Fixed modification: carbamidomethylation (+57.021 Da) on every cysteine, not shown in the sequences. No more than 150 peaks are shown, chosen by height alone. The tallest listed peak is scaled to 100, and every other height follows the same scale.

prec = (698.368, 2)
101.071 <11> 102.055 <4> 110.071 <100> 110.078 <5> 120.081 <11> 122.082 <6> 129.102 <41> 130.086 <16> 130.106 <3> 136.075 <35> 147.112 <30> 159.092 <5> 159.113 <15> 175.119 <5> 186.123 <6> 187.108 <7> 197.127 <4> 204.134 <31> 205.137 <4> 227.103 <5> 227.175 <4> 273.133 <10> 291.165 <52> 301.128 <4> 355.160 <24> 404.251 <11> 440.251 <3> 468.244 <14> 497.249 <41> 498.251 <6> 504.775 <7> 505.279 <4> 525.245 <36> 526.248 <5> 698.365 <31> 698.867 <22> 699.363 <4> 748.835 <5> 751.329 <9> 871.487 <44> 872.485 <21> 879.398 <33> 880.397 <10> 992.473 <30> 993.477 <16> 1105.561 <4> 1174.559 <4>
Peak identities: 101.07 = Imm-Q, 102.06 = Imm-E, 110.07 = Imm-H, 129.10 = y1-H2O, 130.09 = y1-NH3, 130.11 = y1-H2O 13C, 136.08 = Imm-Y, 147.11 = y1, 186.12 = y2-H2O, 187.11 = y2-NH3, 197.13 = a2, 204.13 = y2, 205.14 = y2 13C, 227.10 = internal PE, 227.18 = internal LI, 273.13 = internal YH-CO, 291.17 = y3, 301.13 = internal YH, 355.16 = internal PEQ, 404.25 = y4, 468.24 = internal PEQL, 497.25 = a4, 498.25 = a4 13C, 504.78 = y9²⁺, 505.28 = y9²⁺ 13C, 525.25 = b4, 526.25 = b4 13C, 698.37 = precursor²⁺, 698.87 = precursor²⁺ 13C, 699.36 = precursor²⁺ 13C2, 871.49 = y8, 872.49 = y8 13C, 879.40 = b7, 880.40 = b7 13C, 992.47 = b8, 993.48 = b8 13C, 1105.56 = b9
Top candidate: (pyro)-QLYHPEQLISGK
Estimated confidence: 0.50
Also possible: (pyro)-QLYHPEQIISGK (0.50)
Leucine and isoleucine cannot be told apart here.

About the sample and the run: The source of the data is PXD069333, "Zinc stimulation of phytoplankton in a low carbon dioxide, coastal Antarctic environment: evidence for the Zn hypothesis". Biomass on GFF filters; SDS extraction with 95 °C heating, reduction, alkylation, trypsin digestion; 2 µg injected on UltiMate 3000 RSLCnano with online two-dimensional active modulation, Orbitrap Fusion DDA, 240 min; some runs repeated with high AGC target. Sample details: organism: marine phytoplankton community (marine metagenome); material: seawater particulate biomass on GFF filter; setting: coastal Antarctic surface ocean, shipboard incubation; treatment: iron + zinc. Protease for the digest: trypsin. Mass spectrometer: Orbitrap Fusion.